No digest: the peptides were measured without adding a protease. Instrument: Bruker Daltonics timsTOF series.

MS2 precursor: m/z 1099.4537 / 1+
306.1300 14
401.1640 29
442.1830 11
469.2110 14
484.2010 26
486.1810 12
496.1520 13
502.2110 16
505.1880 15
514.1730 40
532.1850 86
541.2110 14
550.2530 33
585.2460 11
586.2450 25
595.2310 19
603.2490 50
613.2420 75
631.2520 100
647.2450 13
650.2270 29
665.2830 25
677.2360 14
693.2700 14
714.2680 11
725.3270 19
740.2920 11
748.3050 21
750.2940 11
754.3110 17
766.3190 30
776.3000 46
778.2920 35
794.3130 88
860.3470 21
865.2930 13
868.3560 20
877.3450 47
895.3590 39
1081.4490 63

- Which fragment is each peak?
  401.1640 [internal-DGEV], 514.1730 [b5-H2O], 532.1850 [b5], 550.2530 [y4-H2O], 603.2490 [a6], 613.2420 [b6-H2O], 631.2520 [b6], 766.3190 [a7], 776.3000 [b7-H2O], 794.3130 [b7], 877.3450 [b8-H2O], 895.3590 [b8], 1081.4490 [parent-H2O]

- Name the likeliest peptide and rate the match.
  TEDGEVYTW
Confidence: 99%

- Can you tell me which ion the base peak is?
  Ion: b6. m/z: 631.2520. Corresponds to the first 6 residues (TEDGEV), charge 1+.